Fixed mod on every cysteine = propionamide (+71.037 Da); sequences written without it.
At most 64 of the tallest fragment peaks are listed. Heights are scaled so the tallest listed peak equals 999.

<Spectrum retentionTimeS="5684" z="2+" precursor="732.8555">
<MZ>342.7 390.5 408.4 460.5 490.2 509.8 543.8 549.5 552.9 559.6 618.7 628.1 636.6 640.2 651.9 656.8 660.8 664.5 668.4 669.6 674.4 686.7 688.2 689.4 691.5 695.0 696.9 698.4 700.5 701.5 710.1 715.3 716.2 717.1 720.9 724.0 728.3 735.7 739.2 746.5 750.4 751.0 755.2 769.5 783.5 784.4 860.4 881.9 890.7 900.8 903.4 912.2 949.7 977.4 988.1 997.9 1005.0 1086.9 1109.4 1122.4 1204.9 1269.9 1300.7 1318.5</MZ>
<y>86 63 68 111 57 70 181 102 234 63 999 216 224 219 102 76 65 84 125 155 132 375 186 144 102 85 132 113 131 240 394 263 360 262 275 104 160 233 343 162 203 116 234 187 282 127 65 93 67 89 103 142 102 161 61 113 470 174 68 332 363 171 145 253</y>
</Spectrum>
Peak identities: 686.7 -> y(6), 860.4 -> y(7) +C, 1122.4 -> y(9) +M[+15.9949]D, 618.7 -> y(10)++ +N, 490.2 -> b(4), 1005.0 -> b(8), 1318.5 -> b(11) +AEI, 724.0 -> prec-H2O++
Putative IDs:
  DLNM[+15.9949]DCIIAEIK | 99%
Modified residues: oxidation on M4
Chemical formula: C61H105N15O22S2
Monoisotopic mass: 1463.7000 Da
Error: -2.4 ppm
Explained intensity: 23%
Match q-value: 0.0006

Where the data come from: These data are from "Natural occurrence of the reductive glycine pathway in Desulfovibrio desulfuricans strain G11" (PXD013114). The specimen is from Desulfovibrio falkowii. Sample conditions: strain: G11 (DSM 7057); material: cells; medium: heterotrophic (acetate/H2/CO2/sulphate); time: late exponential phase. Cleaved with trypsin. Precursors were fragmented using CID; instrument: LTQ Orbitrap. Fragments were measured at unit resolution, so match them within 0.5 m/z.